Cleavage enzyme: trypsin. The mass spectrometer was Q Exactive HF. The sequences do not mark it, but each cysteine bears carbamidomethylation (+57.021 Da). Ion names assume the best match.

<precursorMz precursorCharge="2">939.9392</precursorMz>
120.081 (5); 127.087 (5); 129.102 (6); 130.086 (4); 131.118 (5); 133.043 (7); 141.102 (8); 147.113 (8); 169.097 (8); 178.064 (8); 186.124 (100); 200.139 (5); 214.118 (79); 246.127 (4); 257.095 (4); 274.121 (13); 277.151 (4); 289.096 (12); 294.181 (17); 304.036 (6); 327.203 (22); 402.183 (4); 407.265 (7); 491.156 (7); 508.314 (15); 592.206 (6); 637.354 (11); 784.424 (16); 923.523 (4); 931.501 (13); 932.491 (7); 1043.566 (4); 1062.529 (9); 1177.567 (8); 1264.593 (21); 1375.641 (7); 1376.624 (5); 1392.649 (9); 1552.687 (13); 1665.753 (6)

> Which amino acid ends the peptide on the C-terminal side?
Lysine, symbol K.

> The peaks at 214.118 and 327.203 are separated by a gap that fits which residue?
The distance between the peaks is 113.085, which fits the residue mass of leucine or isoleucine (L/I), 113.084.

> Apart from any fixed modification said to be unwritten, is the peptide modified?
Nope.

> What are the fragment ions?
- y1, 147.113
- y2, 294.181
- y3, 407.265
- y4, 508.314
- y5, 637.354
- y6, 784.424
- y7, 931.501
- y8, 1062.529
- y9, 1177.567
- y10, 1264.593
- y11, 1392.649
- y12, 1552.687
- y13, 1665.753
- b2, 214.118
- b3, 327.203
- y1-H2O, 129.102
- y1-NH3, 130.086
- y2-NH3, 277.151
- a2, 186.124
- int IC-CO, 246.127
- int IC, 274.121
- int CQ, 289.096
- int ICQ, 402.183
- int CQSD, 491.156
- F immonium, 120.081
- C(cam) immonium, 133.043

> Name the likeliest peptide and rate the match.
NVICQSDMFFETLFK [confident]